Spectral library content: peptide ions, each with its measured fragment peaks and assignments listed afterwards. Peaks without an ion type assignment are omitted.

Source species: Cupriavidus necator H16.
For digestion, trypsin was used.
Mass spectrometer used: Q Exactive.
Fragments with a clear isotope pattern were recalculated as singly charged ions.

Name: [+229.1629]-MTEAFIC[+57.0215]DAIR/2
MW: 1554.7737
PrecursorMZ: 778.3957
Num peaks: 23
102.056 4 imm(E)
104.054 6 imm(M)
112.088 9 imm(R-NH3)
120.082 19 imm(F)
133.044 5 imm(C(cam))
158.093 12 y1-NH3
175.120 55 y1
230.171 87 cleaved tag
271.178 5 y2-NH3
333.218 7 a1
347.104 6 internal C[+57.0215]DA
359.242 32 y3
361.213 10 b1
591.303 10 b3
662.340 17 b4
781.413 5 a5
809.409 21 b5
922.494 11 b6
965.492 9 y8
1195.581 10 y10
1197.547 10 b8
1268.581 5 b9
1555.783 100 precursor
How sure: 99%

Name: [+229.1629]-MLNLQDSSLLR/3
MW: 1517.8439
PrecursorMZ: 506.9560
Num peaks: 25
101.072 15 imm(Q)
112.088 6 imm(R-NH3)
158.093 9 y1-NH3
175.120 38 y1
183.114 11 internal SL-H2O
201.125 5 internal SL
230.171 54 cleaved tag
244.095 4 internal QD
271.178 7 y2-NH3
288.205 10 y2
333.218 7 a1
361.212 43 b1
401.289 10 y3
446.301 5 a2
474.297 46 b2
488.321 15 y4
560.346 11 a3
575.353 34 y5
588.340 100 b3
672.368 5 y6-H2O
673.429 5 a4
690.380 42 y6
701.424 16 b4
801.413 15 y7-NH3
818.438 13 y7
How sure: 99%